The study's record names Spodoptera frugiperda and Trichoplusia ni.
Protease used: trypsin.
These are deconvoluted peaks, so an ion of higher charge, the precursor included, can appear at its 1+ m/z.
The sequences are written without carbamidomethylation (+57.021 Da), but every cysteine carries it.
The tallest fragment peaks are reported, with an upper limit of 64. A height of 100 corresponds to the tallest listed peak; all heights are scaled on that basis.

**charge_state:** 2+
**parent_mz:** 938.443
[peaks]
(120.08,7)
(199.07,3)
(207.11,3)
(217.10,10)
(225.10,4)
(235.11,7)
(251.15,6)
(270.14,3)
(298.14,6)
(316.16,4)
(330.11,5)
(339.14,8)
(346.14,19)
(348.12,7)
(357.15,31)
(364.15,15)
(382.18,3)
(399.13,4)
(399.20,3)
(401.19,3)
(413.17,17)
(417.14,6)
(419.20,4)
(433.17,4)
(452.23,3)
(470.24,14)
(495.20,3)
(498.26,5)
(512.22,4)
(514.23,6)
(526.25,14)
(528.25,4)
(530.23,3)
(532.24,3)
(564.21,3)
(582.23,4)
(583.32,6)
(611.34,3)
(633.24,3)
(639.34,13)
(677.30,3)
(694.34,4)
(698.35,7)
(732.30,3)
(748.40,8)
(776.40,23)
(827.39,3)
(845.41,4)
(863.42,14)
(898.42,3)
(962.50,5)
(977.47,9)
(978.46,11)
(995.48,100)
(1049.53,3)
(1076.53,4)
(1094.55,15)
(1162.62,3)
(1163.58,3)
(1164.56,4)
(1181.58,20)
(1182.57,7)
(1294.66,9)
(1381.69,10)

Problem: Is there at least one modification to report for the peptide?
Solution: Negative.

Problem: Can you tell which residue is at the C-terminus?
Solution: Asparagine, symbol N.

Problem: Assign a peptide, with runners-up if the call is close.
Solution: FSEMSLSVPAEDILHSN
Match probability: 0.99

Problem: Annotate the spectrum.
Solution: Imm-F (120.08); a2 (207.11); b2-H2O (217.10); internal HS (225.10); b2 (235.11); internal LH (251.15); internal SEM-H2O (330.11); y3-H2O (339.14); b3-H2O (346.14); internal SEM (348.12); y3 (357.15); b3 (364.15); internal PAED (413.17); internal MSLS (419.20); y4-H2O (452.23); y4 (470.24); internal PAEDI (526.25); b5-H2O (564.21); b5 (582.23); y5 (583.32); internal PAEDIL (639.34); b6-H2O (677.30); y6 (698.35); y7 (827.39); y8 (898.42); y9-H2O (977.47); b9 (978.46); y9 (995.48); y10-H2O (1076.53); y10 (1094.55); y11-H2O (1163.58); y11-NH3 (1164.56); y11 (1181.58); y12 (1294.66); y13 (1381.69)

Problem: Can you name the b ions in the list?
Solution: b2, b3, b5 and b9.